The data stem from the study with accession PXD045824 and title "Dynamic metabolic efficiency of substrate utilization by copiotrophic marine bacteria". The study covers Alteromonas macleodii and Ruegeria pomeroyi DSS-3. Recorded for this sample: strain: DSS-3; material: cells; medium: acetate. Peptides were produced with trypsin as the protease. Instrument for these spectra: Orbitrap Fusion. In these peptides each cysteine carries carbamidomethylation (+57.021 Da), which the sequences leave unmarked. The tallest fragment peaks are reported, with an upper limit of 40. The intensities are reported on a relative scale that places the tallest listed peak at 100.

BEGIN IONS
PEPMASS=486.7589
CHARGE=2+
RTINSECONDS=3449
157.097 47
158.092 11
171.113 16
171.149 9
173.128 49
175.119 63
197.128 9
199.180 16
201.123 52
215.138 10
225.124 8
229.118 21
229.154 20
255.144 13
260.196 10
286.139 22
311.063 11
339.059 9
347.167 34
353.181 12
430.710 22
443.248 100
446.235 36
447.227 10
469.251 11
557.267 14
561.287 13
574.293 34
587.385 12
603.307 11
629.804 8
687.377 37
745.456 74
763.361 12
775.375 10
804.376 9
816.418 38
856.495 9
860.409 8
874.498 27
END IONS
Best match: GVELQVGDR (prob. 0.99)
Elemental formula: C40H69N13O15 | Theoretical neutral mass: 971.5036 Da | Error: -0.4 ppm | Intensity explained: 36% | Backbone bonds with an ion: 6 of 8 | From protein: TrkA domain protein (SPO2952, Q5LP96) | Residues the ladder does not order: G1-V2, G7-D8
Annotated peaks:
b2 157.097
y1-NH3 158.092
y1 175.119
b3 286.139
y3 347.167
y4 446.235
y5-NH3 557.267
y5 574.293
y6 687.377
y7 816.418